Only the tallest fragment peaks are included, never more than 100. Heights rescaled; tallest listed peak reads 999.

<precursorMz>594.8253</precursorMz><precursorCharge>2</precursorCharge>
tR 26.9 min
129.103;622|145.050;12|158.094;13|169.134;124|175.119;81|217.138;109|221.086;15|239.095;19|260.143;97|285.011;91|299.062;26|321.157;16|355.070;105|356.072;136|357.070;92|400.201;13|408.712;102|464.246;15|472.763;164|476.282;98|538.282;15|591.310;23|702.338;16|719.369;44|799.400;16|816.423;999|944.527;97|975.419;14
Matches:
- LMKPQDTLSR 0.99
PTMs: none
Precursor mass error: +2.4 ppm
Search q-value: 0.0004
Protein: Sensory box/GGDEF domain/EAL domain protein (BruAb1_0503, Q57EP0)
Location: 603-612
Organism: Brucella abortus
Neutral mass: 1187.636 Da
Peaks accounted for:
* 816.42 = y7
* 472.76 = y8²⁺
* 217.14 = a2
* 408.71 = y7²⁺
* 476.28 = y4
* 260.14 = MK internal
* 944.53 = y8
* 175.12 = y1
* 719.37 = y6
* 591.31 = y5
* 702.34 = y6-NH3
* 799.40 = y7-NH3
* 464.25 = b8²⁺
* 538.28 = y9²⁺
* 400.20 = y7-NH3²⁺
* 158.09 = y1-NH3

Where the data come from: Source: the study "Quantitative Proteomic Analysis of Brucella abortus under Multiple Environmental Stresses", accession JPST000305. organism=Brucella abortus. Conditions of this sample: strain: 104-M; material: cells. Protease used: trypsin. Data acquired on Q Exactive.